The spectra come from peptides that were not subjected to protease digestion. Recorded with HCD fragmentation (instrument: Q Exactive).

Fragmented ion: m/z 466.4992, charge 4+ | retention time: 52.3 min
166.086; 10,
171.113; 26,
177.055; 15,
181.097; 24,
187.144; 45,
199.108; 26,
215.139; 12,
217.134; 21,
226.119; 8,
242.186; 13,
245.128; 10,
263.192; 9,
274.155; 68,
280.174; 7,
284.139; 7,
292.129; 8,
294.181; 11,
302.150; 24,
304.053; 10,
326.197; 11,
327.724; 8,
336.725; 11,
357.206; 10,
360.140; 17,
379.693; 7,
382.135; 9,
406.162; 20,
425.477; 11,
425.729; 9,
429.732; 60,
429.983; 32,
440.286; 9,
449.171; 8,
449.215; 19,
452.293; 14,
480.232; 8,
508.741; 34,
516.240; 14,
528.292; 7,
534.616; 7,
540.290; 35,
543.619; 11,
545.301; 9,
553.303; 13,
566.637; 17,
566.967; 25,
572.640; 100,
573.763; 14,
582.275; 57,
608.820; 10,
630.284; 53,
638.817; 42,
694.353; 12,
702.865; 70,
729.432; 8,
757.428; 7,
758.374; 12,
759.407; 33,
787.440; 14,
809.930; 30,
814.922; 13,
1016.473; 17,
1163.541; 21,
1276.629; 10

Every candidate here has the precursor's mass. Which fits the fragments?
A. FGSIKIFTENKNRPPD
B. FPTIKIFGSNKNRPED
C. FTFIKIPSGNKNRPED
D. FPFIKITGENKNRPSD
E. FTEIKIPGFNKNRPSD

Pick B, FPTIKIFGSNKNRPED. Matched b and y ions stand at 2 for A, 20 for B, 9 for C, 7 for D and 1 for E.

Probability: 99%
Annotation:
internal PT-CO	171.113
internal PT-H2O	181.097
internal TI-CO	187.144
internal PT	199.108
internal TI	215.139
a2	217.134
internal IK	242.186
b2	245.128
internal FGS	292.129
b5^2+	294.181
y3	360.140
y6^2+	379.693
y15^4+	429.732
y15^4+ 13C	429.983
internal PTIK	440.286
y8^2+	480.232
y9^2+	508.741
y4	516.240
y14^3+	540.290
b10^2+	553.303
y15^3+	572.640
y10-NH3^2+	573.763
y10^2+	582.275
y5	630.284
y11^2+	638.817
y12-NH3^2+	694.353
y12^2+	702.865
y6	758.374
y13^2+	759.407
y14^2+	809.930
y9	1016.473
y10	1163.541
y11	1276.629